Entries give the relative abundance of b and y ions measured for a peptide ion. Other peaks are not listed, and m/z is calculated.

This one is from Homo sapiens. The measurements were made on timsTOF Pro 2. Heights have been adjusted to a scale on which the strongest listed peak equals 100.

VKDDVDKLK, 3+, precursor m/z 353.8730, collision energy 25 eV
260.197|86 [y2]
343.198|99 [b3]
388.292|65 [y3]
416.724|84 [y7²⁺]
458.225|46 [b4]
480.772|78 [y8²⁺]
503.319|100 [y4]
602.387|66 [y5]
717.414|80 [y6]
832.441|60 [y7]

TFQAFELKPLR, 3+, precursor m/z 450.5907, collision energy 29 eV
288.203|22 [y2]
377.182|22 [b3]
378.242|15 [y6²⁺]
385.256|59 [y3]
448.219|19 [b4]
451.777|33 [y7²⁺]
487.295|40 [y8²⁺]
513.351|37 [y4]
551.324|31 [y9²⁺]
624.859|23 [y10²⁺]
626.435|100 [y5]
755.477|18 [y6]
902.546|50 [y7]
973.583|28 [y8]
1101.641|9 [y9]

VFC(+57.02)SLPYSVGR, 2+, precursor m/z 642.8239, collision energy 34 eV
247.144|60 [b2]
607.291|45 [b5]
678.357|100 [y6]
791.441|40 [y7]
878.473|32 [y8]
1038.504|24 [y9]
1185.572|25 [y10]

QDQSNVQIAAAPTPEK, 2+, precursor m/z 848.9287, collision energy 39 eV
244.093|46 [b2]
372.151|63 [b3]
373.208|46 [y3]
459.183|37 [b4]
571.309|100 [y5]
573.226|34 [b5]
642.346|96 [y6]
672.295|32 [b6]
713.383|31 [y7]
784.420|77 [y8]
800.353|43 [b7]
897.504|29 [y9]
913.437|57 [b8]
984.474|50 [b9]
1025.563|55 [y10]
1055.512|39 [b10]
1124.631|35 [y11]
1126.549|36 [b11]